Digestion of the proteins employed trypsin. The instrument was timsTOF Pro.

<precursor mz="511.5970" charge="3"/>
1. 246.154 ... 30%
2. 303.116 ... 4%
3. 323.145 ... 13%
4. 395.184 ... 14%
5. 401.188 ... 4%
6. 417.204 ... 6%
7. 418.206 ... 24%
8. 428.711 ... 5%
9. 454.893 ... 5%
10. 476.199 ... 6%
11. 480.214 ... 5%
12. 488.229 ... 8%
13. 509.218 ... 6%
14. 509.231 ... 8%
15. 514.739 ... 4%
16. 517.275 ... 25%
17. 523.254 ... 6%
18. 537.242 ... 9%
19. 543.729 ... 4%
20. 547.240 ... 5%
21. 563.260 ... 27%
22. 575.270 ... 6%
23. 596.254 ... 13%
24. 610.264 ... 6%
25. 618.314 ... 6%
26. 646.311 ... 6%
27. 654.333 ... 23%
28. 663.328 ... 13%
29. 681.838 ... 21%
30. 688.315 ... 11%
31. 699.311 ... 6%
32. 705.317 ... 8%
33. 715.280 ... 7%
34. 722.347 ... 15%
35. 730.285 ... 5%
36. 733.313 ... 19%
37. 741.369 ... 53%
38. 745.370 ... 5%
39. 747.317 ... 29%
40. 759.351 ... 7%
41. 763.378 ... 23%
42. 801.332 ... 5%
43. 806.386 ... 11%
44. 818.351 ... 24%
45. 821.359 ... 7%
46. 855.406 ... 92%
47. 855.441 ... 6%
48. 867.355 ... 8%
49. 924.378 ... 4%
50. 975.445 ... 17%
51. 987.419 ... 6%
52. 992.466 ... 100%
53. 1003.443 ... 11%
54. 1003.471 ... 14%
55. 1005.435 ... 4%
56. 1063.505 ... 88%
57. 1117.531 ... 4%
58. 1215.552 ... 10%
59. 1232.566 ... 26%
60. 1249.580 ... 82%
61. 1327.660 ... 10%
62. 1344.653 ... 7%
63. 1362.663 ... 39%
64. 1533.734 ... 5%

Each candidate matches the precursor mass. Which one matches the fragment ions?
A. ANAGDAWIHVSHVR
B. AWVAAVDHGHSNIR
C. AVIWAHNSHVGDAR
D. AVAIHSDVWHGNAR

Answer: C (AVIWAHNSHVGDAR).

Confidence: 0.99
Fragment ions: y9 at 992.466, y8 at 855.406, y10 at 1063.505, y11 at 1249.580, y7 at 741.369, y12 at 1362.663, y2 at 246.154, y11-17 at 1232.566, y5 at 517.275, y4 at 418.206, y6 at 654.333, y12^2 at 681.838, y9-17 at 975.445, WAH internal at 395.184, AHN internal at 323.145, y9-17^2 at 488.229, y12-18 at 1344.653, y10-18^2 at 523.254, HNSH internal at 476.199, y12^3 at 454.893